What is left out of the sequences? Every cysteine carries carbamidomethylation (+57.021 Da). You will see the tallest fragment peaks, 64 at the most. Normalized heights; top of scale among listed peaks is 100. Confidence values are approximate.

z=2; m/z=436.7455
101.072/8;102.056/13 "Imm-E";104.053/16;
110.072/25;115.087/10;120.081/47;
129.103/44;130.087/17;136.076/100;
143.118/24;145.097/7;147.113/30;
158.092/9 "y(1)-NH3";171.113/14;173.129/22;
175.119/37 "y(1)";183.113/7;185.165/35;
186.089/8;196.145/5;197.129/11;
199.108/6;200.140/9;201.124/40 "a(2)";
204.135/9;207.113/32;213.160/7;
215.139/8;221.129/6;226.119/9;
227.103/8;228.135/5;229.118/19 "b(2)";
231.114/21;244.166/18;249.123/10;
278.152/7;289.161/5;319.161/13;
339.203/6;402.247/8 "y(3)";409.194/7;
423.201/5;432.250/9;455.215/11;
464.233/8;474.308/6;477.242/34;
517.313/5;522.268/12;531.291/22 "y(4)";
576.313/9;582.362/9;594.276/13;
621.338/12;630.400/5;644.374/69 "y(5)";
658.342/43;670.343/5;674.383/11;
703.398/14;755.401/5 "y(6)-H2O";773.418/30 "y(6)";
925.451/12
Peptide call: VELENLR (prob. 98%)
Modifications: none
Calculated mass: 871.4763 Da
Error: +0.1 ppm
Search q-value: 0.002
Taxon: Trypanosoma brucei

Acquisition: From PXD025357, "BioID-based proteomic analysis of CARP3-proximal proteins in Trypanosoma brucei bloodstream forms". Biological source: Trypanosoma brucei. Conditions of this sample: material: cells; time: bloodstream form. Proteolysis: trypsin. Acquired on Q Exactive. Note that fragments of known charge are reported as if singly charged.